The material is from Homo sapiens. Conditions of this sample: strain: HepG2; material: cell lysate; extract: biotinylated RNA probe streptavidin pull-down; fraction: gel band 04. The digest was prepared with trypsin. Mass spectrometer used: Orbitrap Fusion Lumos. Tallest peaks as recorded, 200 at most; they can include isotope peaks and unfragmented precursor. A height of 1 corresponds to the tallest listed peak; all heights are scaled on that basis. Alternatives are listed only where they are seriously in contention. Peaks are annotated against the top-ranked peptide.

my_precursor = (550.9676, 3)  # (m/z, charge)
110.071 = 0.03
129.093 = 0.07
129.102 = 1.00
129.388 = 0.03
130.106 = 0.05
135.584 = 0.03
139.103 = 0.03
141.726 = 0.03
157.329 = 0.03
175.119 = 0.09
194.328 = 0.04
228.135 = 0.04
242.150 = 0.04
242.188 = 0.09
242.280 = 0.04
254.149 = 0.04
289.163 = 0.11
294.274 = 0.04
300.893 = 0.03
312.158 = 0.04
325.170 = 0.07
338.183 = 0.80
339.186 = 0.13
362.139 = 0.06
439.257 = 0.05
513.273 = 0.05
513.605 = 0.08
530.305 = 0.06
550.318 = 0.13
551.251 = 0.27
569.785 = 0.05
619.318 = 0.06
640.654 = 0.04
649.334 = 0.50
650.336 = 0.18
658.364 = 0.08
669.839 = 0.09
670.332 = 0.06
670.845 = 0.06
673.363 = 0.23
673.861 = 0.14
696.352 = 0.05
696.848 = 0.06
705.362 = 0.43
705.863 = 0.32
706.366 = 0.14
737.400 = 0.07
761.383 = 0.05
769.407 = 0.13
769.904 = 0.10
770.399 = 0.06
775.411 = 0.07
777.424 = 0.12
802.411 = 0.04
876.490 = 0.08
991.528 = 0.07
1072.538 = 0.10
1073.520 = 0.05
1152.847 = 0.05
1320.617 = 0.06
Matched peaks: 175.12: y1, 338.18: y2, 649.33: y5, 325.17: y5²⁺, 777.42: y6, 876.49: y7, 991.53: y8, 569.79: y9²⁺, 619.32: y10²⁺, 669.84: y11²⁺, 705.36: y12²⁺, 769.41: y13²⁺, 513.27: y13³⁺, 242.19: b2, 775.41: b7, 673.36: y12-CH4SO²⁺, 696.35: y12-H2O²⁺, 696.85: y12-NH3²⁺, 312.16: internal-PVD, 362.14: internal-VM(+15.99)D, 339.19: y2 13C, 513.61: y13³⁺ 13C, 650.34: y5 13C, 673.86: y12-CH4SO²⁺ 13C, 705.86: y12²⁺ 13C, 706.37: y12²⁺ 13C2, 769.90: y13²⁺ 13C
First choice: IKATVM(+15.99)DVKPVDYR
Confidence: confident, 99%
Molecular formula: C73H123N19O22S
Precursor error: -0.1 ppm
Explained intensity: 59%
Cleavages seen: 11 of 13
Protein: Replication protein A 70 kDa DNA-binding subunit (RPA1, P27694)
Location: 587-600
Organism: Homo sapiens